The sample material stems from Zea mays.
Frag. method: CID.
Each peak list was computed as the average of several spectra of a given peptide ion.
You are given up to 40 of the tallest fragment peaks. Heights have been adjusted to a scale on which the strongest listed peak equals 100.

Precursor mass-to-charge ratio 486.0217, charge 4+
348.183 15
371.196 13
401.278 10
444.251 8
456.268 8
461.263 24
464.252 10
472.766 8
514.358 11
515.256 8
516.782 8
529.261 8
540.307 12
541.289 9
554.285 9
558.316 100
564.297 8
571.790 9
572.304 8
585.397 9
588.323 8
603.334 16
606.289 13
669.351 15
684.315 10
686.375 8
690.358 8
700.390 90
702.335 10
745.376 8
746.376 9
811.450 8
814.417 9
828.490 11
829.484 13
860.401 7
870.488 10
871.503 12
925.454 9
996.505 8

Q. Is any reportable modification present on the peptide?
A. Nope.

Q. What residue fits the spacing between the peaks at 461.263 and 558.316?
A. Observed difference: 97.053. Matching residue: proline (P). Residue mass: 97.053.

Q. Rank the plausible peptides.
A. KVEVDKDLQSLQPLSNK, high

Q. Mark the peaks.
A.
- 348.183: y3
- 456.268: b4
- 461.263: y4
- 464.252: b8²⁺
- 540.307: y5-H2O
- 541.289: y5-NH3
- 554.285: b5-NH3
- 558.316: y5
- 571.790: b10²⁺
- 669.351: y6-NH3
- 686.375: y6
- 814.417: b7

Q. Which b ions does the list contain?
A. b4, b7, b8 and b10.

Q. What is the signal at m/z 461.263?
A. The ion y4 accounts for m/z 461.263: the last 4 residues (LSNK), charge 1+.

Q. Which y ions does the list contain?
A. y3, y4, y5 and y6.